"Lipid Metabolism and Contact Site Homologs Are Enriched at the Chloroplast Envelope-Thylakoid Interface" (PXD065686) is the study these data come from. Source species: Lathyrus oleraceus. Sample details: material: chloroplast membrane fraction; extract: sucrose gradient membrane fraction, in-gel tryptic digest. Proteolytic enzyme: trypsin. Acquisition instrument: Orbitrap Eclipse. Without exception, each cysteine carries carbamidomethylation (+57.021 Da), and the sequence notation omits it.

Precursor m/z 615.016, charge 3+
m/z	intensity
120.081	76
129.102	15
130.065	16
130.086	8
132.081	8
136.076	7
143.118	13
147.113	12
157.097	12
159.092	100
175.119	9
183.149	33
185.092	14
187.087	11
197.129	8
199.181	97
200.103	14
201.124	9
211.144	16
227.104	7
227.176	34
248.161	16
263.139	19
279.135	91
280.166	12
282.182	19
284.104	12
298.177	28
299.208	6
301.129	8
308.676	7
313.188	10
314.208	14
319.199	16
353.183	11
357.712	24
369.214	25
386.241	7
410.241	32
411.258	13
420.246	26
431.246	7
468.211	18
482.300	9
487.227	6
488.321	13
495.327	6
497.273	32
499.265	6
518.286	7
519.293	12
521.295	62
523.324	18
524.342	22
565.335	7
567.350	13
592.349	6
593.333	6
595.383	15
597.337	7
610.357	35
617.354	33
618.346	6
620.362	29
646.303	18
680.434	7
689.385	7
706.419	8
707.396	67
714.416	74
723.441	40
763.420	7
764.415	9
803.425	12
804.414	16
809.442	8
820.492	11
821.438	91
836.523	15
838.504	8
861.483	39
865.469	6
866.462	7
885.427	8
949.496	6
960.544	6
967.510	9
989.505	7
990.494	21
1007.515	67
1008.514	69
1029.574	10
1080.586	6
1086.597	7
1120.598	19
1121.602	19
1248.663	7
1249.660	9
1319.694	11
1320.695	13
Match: IISPIAQIWNSVTTATK, probability 99%
Explained intensity: 61%; Backbone bonds with an ion: 15 of 16; From protein: Uncharacterized protein (KIW84_071551, A0A9D4ZTV3); Location: 150-166; Neutral mass: 1842.026 Da; Order not fixed by the main ion series: none
Identified fragments:
y1 147.113
y2 248.161
y3 319.199
y4 420.246
y5 521.295
y6 620.362
y7 707.396
y8 821.438
y9 1007.515
y10 1120.598
y11 1248.663
y12 1319.694
b2 227.176
b3 314.208
b4 411.258
b5 524.342
b6 595.383
b7 723.441
b8 836.523
y1-H2O 129.102
y1-NH3 130.086
y7-H2O 689.385
y8-H2O 803.425
y8-NH3 804.414
y9-H2O 989.505
y9-NH3 990.494
b7-NH3 706.419
a2 199.181
internal SP-CO 157.097
internal PI-CO 183.149
internal SP 185.092
internal AQ 200.103
internal IS 201.124
internal PI 211.144
internal ISP-H2O 280.166
internal PIA 282.182
internal ISP 298.177
internal WN 301.129
internal IAQ 313.188
internal SPIA 369.214
internal PIAQ 410.241
internal WNSV 487.227
internal AQIW 499.265
internal PIAQI 523.324
immonium W 159.092
y9 isotope 1008.514
y10 isotope 1121.602
y11 isotope 1249.660
y12 isotope 1320.695